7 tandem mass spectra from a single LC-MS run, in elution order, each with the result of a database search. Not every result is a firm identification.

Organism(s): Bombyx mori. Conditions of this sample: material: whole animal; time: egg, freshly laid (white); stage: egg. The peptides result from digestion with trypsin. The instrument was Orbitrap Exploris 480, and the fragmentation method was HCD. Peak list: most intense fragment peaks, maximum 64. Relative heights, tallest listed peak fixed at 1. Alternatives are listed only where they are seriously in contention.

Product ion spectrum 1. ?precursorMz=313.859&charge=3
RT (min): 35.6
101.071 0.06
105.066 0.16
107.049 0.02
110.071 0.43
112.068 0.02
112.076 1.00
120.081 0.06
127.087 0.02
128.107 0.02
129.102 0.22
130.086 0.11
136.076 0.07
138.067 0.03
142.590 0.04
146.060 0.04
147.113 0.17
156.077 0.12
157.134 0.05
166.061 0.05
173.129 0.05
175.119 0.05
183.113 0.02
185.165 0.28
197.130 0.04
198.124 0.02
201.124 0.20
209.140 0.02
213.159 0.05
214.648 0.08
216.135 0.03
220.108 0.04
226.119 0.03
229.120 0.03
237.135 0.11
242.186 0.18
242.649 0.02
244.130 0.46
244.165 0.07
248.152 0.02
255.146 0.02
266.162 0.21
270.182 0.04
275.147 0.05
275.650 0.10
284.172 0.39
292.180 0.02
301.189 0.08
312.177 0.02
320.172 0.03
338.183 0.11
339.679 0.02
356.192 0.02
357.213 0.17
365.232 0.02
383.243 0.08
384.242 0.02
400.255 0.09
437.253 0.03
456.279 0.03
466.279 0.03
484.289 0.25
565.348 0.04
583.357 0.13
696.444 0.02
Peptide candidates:
1) SK(+27.99)LVTVHK	tentative, 55%
2) (+27.99)-SKLVTVHK	doubtful, 30%
3) S(+27.99)KLVTVHK	doubtful, 5%
Too few site-determining ions to place the modification firmly.
Peak identities, taking the likeliest candidate: 110.071 = imm H; 129.102 = y1-H2O; 130.086 = y1-NH3; 142.590 = y2^2; 147.113 = y1; 216.135 = a2; 226.119 = b2-H2O; 242.649 = y4^2; 244.130 = b2; 266.162 = y2-H2O; 284.172 = y2; 292.180 = y5^2; 320.172 = internal TVH-H2O; 338.183 = internal TVH; 357.213 = b3; 365.232 = y3-H2O; 383.243 = y3; 437.253 = internal VTVH; 456.279 = b4; 466.279 = y4-H2O; 484.289 = y4; 565.348 = y5-H2O; 583.357 = y5; 696.444 = y6

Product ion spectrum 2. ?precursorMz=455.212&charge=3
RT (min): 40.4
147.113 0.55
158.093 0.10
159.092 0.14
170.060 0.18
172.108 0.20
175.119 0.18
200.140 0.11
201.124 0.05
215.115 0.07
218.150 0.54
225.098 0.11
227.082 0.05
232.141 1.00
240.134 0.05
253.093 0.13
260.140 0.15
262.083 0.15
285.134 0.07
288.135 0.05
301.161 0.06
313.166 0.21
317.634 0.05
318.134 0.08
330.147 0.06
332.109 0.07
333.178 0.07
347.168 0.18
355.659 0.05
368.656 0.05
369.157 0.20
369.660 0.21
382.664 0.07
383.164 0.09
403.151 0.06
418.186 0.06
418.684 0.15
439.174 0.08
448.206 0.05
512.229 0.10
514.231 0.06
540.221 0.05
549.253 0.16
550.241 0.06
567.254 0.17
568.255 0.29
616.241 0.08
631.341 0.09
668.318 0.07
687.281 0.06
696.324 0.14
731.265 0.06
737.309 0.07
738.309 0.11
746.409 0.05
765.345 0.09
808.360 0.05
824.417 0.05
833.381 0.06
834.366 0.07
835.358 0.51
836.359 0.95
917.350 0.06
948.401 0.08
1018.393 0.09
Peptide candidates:
1) KTWDHFTDDAK	fairly confident, 90%
Matched intensity: 24% | From protein: Egg-specific protein (693022, Q17219)
Peak identities: 147.113 = y1; 159.092 = imm W; 200.140 = y2-H2O; 201.124 = y2-NH3; 218.150 = y2; 332.109 = internal TDD; 333.178 = y3; 439.174 = internal WDH; 448.206 = y4; 514.231 = b4-NH3; 540.221 = internal TWDH; 549.253 = y5; 668.318 = b5; 696.324 = y6; 833.381 = y7; 948.401 = y8

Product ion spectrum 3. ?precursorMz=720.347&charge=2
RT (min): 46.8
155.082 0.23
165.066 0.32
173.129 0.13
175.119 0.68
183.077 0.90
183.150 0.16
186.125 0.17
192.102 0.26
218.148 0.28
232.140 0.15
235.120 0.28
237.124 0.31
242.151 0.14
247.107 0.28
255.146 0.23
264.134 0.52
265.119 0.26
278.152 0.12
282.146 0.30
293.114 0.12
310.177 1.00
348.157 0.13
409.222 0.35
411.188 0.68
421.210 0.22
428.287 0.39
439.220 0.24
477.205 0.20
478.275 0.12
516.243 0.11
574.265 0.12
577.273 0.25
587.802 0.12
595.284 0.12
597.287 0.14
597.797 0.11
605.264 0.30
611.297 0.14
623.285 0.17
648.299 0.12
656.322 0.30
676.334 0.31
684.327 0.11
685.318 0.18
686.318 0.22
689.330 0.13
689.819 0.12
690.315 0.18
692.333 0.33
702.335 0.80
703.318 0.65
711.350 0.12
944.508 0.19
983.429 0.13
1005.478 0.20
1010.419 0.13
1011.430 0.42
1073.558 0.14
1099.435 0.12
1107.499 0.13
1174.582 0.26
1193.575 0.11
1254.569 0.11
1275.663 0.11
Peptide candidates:
1) K(+57.02)FEDATVQADMK	tentative, 40%
Peak identities: 278.152 = y2; 574.265 = y5-H2O; 648.299 = b5; 1107.499 = y10; 1254.569 = y11

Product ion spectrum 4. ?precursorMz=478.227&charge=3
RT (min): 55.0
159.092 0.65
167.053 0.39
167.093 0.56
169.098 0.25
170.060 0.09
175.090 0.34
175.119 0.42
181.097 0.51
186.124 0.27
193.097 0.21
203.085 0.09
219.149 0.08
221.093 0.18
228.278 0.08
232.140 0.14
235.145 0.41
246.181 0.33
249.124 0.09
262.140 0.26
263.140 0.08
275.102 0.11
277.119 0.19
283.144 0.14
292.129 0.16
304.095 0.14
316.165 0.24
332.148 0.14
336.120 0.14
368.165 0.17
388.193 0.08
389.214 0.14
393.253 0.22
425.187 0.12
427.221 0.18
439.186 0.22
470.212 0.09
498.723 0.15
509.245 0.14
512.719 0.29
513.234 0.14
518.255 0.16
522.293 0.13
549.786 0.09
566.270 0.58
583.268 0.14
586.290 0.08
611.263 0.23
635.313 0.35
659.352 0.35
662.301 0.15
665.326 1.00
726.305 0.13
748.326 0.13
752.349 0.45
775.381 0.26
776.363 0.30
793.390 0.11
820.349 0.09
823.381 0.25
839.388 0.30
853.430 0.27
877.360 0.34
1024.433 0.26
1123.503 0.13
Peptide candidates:
1) YGDMLH(+57.02)HEFVK	leaning, 75%
Peak identities: 193.097 = a2; 203.085 = b2-H2O; 221.093 = b2; 246.181 = y2; 336.120 = b3; 393.253 = y3; 427.221 = y6^2; 522.293 = y4; 635.313 = y10^2; 659.352 = y5; 853.430 = y6

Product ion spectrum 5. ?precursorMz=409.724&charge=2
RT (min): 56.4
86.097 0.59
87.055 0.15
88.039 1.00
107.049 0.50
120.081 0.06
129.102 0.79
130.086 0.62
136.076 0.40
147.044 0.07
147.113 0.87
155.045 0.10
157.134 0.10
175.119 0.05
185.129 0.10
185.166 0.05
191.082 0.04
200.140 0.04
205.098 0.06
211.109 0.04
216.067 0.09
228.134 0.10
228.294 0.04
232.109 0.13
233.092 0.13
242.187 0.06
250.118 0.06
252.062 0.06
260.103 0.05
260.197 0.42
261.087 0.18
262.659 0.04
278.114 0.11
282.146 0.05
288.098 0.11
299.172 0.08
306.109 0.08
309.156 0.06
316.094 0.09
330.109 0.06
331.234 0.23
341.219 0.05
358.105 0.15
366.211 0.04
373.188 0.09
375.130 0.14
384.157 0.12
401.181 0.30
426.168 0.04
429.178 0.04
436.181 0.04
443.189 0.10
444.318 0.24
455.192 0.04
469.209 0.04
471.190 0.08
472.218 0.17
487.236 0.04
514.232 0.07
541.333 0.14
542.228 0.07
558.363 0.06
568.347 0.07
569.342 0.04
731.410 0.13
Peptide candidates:
1) NYN(-17.03)LALK	tentative, 50%
2) N(-17.03)YNLALK	doubtful, 25%
Too few site-determining ions to place the modification firmly.
Peak identities, taking the likeliest candidate: 86.097 = imm L/I; 87.055 = a1; 129.102 = y1-H2O; 130.086 = y1-NH3; 136.076 = imm Y; 147.113 = y1; 157.134 = internal LA-CO; 185.129 = internal LA; 211.109 = internal N(-17.03)L; 242.187 = y2-H2O; 250.118 = a2; 260.103 = b2-H2O; 260.197 = y2; 261.087 = b2-NH3; 262.659 = y5-NH3^2; 278.114 = b2; 282.146 = internal N(-17.03)LA; 331.234 = y3; 358.105 = b3-NH3; 375.130 = b3; 444.318 = y4; 471.190 = b4-NH3; 541.333 = y5; 542.228 = b5-NH3

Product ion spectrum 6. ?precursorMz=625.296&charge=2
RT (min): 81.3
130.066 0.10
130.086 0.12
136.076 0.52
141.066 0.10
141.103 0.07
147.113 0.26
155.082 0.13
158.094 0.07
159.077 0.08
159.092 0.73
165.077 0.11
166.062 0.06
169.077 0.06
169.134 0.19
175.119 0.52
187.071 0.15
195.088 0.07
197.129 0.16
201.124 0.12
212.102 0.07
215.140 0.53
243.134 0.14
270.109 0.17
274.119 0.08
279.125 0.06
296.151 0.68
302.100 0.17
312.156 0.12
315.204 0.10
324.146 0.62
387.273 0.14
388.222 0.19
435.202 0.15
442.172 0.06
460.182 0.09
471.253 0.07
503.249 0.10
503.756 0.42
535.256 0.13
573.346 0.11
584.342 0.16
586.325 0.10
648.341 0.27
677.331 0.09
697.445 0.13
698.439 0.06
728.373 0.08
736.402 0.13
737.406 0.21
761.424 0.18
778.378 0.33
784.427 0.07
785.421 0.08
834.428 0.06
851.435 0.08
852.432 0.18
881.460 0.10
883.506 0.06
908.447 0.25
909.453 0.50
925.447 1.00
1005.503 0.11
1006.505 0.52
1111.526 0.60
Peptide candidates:
1) HWFTIEMER via the M+1 peak	confident, 99%
Matched intensity: 36%
Peak identities: 158.094 = y1-NH3; 159.092 = imm W; 175.119 = y1; 296.151 = a2; 324.146 = b2; 435.202 = y3; 677.331 = y5; 778.378 = y6; 925.447 = y7; 1111.526 = y8

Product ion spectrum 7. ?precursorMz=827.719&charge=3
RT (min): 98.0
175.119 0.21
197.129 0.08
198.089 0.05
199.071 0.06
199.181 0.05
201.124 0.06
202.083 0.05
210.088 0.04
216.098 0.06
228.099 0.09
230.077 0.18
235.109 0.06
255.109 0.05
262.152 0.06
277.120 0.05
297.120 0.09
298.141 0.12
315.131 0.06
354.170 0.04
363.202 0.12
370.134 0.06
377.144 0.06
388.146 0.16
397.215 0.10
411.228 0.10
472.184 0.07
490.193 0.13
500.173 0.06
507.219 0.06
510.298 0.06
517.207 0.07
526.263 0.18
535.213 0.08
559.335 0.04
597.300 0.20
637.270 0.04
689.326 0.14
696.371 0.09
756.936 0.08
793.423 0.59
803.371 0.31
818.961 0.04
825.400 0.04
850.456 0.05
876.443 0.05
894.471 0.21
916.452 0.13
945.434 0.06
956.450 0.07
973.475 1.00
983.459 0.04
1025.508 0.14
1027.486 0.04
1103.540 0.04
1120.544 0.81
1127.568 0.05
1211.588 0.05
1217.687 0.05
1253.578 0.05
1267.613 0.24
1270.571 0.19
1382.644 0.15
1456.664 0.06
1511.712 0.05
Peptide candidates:
1) (+42.01)-ANSLELYHGNEWMTPVATSYR	fairly confident, 85%
Matched intensity: 31% | From protein: Lysosome-associated membrane glycoprotein 5 (A0A8R2QUK7)
Peak identities: 175.119 = y1; 210.088 = b2-H2O; 228.099 = b2; 297.120 = b3-H2O; 315.131 = b3; 397.215 = y7^2; 526.263 = y4; 597.300 = y5; 696.371 = y6; 793.423 = y7; 894.471 = y8; 1025.508 = y9; 1027.486 = b9; 1211.588 = y10; 1270.571 = b11; 1456.664 = b12; 1511.712 = y13